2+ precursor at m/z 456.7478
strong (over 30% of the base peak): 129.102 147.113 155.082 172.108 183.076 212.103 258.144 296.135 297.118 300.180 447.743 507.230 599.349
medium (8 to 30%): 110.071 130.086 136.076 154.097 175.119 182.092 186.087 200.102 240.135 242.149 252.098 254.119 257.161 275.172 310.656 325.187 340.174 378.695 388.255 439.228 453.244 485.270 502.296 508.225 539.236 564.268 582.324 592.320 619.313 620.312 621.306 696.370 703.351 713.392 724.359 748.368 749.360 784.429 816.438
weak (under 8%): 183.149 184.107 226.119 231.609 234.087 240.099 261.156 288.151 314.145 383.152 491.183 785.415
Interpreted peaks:
129.102 → y1-H2O
130.086 → y1-NH3
147.113 → y1
172.108 → a2
182.092 → b2-H2O
183.076 → b2-NH3
184.107 → NP-CO internal
186.087 → AN internal
200.102 → b2
212.103 → NP internal
242.149 → LQ internal
257.161 → y2-H2O
258.144 → y2-NH3
275.172 → y2
296.135 → b3-H2O
297.118 → b3-NH3
300.180 → y5++
314.145 → b3
325.187 → PNL internal
388.255 → y3
439.228 → NPNL internal
447.743 → precursor-H2O++
453.244 → PNLQ internal
485.270 → y4-NH3
502.296 → y4
507.230 → b5-H2O
582.324 → y5-NH3
599.349 → y5
620.312 → b6-H2O
696.370 → y6-NH3
713.392 → y6
748.368 → b7-H2O
749.360 → b7-NH3
784.429 → y7
Candidate sequences: {"QANPNLQK": "99%"}
Molecular formula: C38H65N13O13 | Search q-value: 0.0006 | Measured neutral mass: 911.481 Da | Specificity: one end was not made by the enzyme | Residues whose order the peaks leave open: none

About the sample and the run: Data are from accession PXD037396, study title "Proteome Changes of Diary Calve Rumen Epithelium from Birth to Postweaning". The sample was sourced from Bos taurus. The digest was prepared with trypsin. Acquisition details: instrument Q Exactive HF, fragmentation HCD.